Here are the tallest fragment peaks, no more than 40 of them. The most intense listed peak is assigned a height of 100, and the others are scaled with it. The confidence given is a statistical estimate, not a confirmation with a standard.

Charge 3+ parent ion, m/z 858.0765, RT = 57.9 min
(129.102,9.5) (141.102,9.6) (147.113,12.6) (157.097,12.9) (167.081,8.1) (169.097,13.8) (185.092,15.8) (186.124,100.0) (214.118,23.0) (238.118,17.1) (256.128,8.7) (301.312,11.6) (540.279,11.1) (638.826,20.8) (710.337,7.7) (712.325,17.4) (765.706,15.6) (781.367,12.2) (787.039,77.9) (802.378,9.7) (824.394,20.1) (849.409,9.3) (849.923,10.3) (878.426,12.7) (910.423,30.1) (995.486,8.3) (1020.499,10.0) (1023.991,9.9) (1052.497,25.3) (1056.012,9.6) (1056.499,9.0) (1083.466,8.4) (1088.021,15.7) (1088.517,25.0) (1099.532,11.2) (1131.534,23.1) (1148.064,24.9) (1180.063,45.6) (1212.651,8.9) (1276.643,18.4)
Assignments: y1-H2O 129.10, y1 147.11, internal PS-CO 157.10, internal PS-H2O 167.08, internal PS 185.09, a2 186.12, b2 214.12, internal PSA-H2O 238.12, internal PSA 256.13, y11++ 638.83, y24+++ 787.04, y15++ 824.39, y17-CH4SO++ 878.43, y17++ 910.42, y19++ 995.49, y21-CH4SO++ 1020.50, y20++ 1023.99, y21++ 1052.50, y22-CH4SO++ 1056.01, y22++ 1088.02, y22++ isotope 1088.52, y23-CH4SO++ 1099.53, y23++ 1131.53, y24-CH4SO++ 1148.06, y24++ 1180.06, y11-CH4SO 1212.65, y11 1276.64
Putative peptide: NVPSAGGGIGDGGQEPTTGNWRGM[Oxidation]LK
Confidence: strong
Lower-ranked matches: none
Elemental formula: C107H170N34O38S | Calculated monoisotopic mass: 2571.2136 Da | Explained intensity: 81% | Cleavages seen: 10 of 25 | From protein: Dynamin-1-like protein (Dnm1l, Q8K1M6) | Location: 569-594 | Protein's organism: Mus musculus | Precursor neutral mass: 2571.208 Da | Order not fixed by the main ion series: N1-V2, G8-I9, G10-D11, G12-E15, P16-L25

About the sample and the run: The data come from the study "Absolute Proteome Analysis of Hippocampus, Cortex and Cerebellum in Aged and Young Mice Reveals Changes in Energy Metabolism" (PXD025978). This one is from Mus musculus. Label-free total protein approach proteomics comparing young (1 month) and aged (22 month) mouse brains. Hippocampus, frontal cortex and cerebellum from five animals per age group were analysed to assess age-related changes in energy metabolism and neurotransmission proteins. Conditions of this sample: strain: C57BL/10J; extract: SDS lysate, MED FASP LysC and trypsin digest. The protease here was trypsin. Note that the data were acquired on Q Exactive HF with HCD fragmentation.